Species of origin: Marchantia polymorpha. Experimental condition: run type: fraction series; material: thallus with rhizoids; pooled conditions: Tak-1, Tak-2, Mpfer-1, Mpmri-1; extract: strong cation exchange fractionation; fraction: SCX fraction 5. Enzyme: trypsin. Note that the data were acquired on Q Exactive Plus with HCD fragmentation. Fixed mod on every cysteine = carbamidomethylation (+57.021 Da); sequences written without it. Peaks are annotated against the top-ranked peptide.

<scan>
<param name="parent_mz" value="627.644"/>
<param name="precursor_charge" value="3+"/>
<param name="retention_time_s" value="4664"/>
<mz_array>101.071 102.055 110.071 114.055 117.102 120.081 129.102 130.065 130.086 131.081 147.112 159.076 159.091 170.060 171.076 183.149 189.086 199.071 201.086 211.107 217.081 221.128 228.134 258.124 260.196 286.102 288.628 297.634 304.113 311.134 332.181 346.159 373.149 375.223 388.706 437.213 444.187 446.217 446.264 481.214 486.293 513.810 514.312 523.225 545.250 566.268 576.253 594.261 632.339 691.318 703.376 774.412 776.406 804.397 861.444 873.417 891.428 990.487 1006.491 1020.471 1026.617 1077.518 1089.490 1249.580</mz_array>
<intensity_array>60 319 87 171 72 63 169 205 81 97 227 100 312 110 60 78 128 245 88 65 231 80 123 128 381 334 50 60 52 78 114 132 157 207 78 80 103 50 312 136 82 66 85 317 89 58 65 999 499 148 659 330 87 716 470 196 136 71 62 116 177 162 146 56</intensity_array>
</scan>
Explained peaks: b6 (594.261) | b8 (804.397) | y6 (703.376) | y5 (632.339) | y8 (861.444) | y2 (260.196) | internal SES-H2O (286.102) | y7 (774.412) | E immonium (102.055) | b5 (523.225) | W immonium (159.091) | y4 (446.264) | internal SE-H2O (199.071) | internal SE (217.081) | y1 (147.112) | y3 (375.223) | b9-H2O (873.417) | b1 (114.055) | y1-H2O (129.102) | y10 (1077.518) | internal WAD (373.149) | b7 (691.318) | b11-H2O (1089.490) | b9 (891.428) | b7++ (346.159) | internal SE-CO (189.086) | internal AW (258.124) | b10 (1020.471) | internal AWAD (444.187) | internal SA (159.076) | internal SA-CO (131.081) | b11-H2O++ (545.250) | b2 (201.086) | a8 (776.406) | H immonium (110.071) | y1-NH3 (130.086) | b9-H2O++ (437.213) | y9 (990.487) | b6-H2O (576.253) | Q immonium (101.071) | b6++ (297.634) | a6 (566.268) | b13 (1249.580) | internal SES (304.113) | b6-H2O++ (288.628) | b9++ (446.217)
Peptide: [Acetyl]-ASGQHAPISESAAWADLK
Certainty: confident, 99%
Other contenders: none
Formula: C82H125N23O28
Calculated mass: 1879.9064 Da
Bond coverage: 15 of 17